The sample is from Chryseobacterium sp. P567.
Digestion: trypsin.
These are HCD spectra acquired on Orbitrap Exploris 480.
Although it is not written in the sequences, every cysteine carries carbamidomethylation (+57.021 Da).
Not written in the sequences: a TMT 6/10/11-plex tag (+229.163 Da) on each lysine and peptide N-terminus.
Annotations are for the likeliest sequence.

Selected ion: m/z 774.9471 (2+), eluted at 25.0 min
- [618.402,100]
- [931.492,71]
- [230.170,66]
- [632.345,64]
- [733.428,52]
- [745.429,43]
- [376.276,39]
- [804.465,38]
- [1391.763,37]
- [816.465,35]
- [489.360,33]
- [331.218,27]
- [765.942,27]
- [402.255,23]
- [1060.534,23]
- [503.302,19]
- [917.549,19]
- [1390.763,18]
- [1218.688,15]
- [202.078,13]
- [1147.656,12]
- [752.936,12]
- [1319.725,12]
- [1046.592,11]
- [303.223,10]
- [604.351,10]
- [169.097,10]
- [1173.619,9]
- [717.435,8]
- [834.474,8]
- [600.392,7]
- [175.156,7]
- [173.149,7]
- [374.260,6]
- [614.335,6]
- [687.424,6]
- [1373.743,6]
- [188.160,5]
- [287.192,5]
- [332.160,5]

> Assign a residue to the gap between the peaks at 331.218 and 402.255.
A gap of 71.037 fits alanine (A), residue mass 71.037.

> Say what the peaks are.
- 618.402: y(3)
- 931.492: b(7)
- 230.170: whole tag
- 632.345: b(4)
- 733.428: y(4)
- 745.429: b(5)
- 376.276: y(1)
- 804.465: y(5)
- 816.465: b(6)
- 489.360: y(2)
- 331.218: b(1)
- 765.942: precursor-18^2
- 402.255: b(2)
- 1060.534: b(8)
- 503.302: b(3)
- 917.549: y(6)
- 1218.688: y(9)
- 1046.592: y(7)
- 303.223: a(1)
- 604.351: a(4)
- 1173.619: b(9)
- 717.435: a(5)
- 600.392: y(3)-18
- 374.260: a(2)
- 614.335: b(4)-18

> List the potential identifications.
TATEIAN(+0.98)ELK (near certain)

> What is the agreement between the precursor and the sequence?
m/z calculated: 774.9479. Resulting error: -1.0 ppm.